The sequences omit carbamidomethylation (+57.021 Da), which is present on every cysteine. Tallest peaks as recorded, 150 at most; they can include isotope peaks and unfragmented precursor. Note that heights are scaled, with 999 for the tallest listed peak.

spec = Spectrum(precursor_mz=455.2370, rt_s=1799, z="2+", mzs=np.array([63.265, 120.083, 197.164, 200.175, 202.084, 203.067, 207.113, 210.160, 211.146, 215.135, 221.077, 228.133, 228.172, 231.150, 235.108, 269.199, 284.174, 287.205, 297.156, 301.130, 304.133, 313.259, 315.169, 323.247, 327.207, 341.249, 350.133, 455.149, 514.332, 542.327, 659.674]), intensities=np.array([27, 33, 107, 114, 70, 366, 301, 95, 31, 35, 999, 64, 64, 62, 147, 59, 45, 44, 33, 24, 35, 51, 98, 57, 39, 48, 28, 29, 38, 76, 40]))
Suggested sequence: KVLNSFSD
ID confidence: 0.90
Other contenders: none
Elemental formula: C40H64N10O14 | Monoisotopic mass: 908.4603 Da | Precursor mass error: -1.0 ppm | Bond coverage: 4 of 7 | Observed mass: 908.459 Da | Order not fixed by the main ion series: K1-V2, N4-S5, S7-D8
Labelled peaks:
120.08: immonium F
200.18: a2
202.08: internal NS
203.07: y2-18
207.11: internal SF-28
210.16: b2-18
211.15: b2-17
221.08: y2
228.13: internal LN
228.17: b2
235.11: internal SF
313.26: a3
323.25: b3-18
341.25: b3
350.13: y3-18
514.33: a5
542.33: b5

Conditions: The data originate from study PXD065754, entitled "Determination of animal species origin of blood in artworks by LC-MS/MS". Recorded for this sample: extract: tryptic peptide digest. Proteins were proteolysed with trypsin. Measured on timsTOF HT.